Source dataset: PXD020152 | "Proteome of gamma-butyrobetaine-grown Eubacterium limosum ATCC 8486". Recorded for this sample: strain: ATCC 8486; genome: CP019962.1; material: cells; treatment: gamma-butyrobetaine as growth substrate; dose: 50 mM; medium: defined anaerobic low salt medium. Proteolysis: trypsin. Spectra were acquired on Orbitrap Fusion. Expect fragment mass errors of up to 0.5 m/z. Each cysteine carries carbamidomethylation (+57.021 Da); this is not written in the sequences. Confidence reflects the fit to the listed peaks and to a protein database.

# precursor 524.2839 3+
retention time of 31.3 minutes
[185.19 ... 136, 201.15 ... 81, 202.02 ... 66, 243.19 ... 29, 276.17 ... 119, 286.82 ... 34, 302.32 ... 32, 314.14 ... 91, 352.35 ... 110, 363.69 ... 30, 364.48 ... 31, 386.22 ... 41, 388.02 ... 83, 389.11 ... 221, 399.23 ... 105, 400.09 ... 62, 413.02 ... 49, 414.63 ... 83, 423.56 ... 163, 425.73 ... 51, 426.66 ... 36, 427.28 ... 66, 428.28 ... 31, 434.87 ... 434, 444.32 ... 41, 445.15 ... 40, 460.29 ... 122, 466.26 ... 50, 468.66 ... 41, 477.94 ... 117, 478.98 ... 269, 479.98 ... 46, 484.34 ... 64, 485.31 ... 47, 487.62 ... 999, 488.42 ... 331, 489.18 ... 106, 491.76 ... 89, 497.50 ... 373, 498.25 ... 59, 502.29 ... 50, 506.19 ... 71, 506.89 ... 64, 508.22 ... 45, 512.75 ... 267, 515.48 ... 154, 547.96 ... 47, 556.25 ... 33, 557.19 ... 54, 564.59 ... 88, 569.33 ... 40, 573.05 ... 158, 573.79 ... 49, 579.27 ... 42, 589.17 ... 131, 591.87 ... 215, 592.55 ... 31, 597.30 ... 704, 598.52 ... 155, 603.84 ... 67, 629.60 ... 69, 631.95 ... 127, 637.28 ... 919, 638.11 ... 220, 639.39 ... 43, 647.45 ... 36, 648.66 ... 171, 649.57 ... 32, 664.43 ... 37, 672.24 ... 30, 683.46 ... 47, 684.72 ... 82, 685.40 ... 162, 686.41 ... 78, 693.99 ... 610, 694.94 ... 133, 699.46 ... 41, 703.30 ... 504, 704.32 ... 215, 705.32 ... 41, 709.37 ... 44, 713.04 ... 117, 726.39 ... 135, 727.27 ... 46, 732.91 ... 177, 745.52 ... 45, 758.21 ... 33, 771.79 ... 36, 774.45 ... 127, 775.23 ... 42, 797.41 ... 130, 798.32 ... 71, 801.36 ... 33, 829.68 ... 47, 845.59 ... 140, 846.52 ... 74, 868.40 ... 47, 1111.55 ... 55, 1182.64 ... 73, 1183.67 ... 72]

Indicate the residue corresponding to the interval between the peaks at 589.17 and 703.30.
For a gap of 114.13, the match is asparagine (N), with residue mass 114.04.

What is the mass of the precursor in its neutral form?
1569.830 Da, the result of (m/z minus 1.00728) times 3.

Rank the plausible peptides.
ALEIGIEAANEAIEK
ID confidence: high

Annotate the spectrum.
mz,ion
487.62,y9^2
597.30,b6
693.99,y13^2
703.30,y6
434.87,b9^2
389.11,y3
704.32,y6 iso1
591.87,b12^2
648.66,b13^2
423.56,y8^2
573.05,y11^2
845.59,y8
185.19,b2
726.39,b7
589.17,y5
797.41,b8
774.45,y7
460.29,y4
276.17,y2
713.04,b14^2
352.35,y6^2
399.23,b8^2 or a4
314.14,b3
491.76,b10^2
388.02,y7^2
846.52,y8 iso1
1182.64,b12
798.32,b8 iso1
427.28,b4
484.34,b5
1111.55,b11
466.26,b5-H2O
868.40,b9
727.27,b7 iso1
579.27,b6-H2O

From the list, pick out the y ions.
y2, y3, y4, y5, y6, y7, y8, y9, y11 and y13.